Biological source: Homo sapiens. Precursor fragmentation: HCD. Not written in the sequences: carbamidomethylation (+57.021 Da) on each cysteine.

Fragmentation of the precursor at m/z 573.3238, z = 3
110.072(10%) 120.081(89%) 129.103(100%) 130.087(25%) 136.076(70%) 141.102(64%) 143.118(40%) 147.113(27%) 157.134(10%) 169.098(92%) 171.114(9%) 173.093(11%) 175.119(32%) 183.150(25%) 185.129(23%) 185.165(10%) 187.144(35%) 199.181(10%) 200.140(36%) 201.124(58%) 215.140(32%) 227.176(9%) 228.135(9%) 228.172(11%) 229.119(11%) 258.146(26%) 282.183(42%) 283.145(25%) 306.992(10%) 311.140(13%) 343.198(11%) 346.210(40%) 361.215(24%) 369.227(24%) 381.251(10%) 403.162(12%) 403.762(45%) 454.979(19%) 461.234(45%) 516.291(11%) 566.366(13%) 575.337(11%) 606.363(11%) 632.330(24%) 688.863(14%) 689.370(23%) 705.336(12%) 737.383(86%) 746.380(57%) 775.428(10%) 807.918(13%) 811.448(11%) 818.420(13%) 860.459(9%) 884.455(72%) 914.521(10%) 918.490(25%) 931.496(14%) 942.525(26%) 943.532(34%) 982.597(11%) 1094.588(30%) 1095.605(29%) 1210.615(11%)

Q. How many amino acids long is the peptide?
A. Peptide length = 15 residues.

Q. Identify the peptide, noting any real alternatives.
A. PAIVKDPLFYLDAQK
Estimated probability: 0.99

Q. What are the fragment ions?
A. 120.081 [imm(F)], 129.103 [y1-H2O], 130.087 [y1-NH3], 136.076 [imm(Y)], 141.102 [a2], 147.113 [y1], 157.134 [int. AI-CO], 169.098 [b2], 185.129 [int. AI], 201.124 [int. LD-CO], 228.172 [int. VK], 229.119 [int. LD], 258.146 [y2-NH3], 282.183 [b3], 283.145 [int. FY-CO], 311.140 [int. FY], 343.198 [int. VKD], 346.210 [y3], 361.215 [b7++], 381.251 [b4], 461.234 [y4], 606.363 [b6-H2O], 737.383 [y6], 775.428 [y13++], 884.455 [y7], 1094.588 [y9]

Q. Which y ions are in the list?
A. y1, y3, y4, y6, y7, y9 and y13.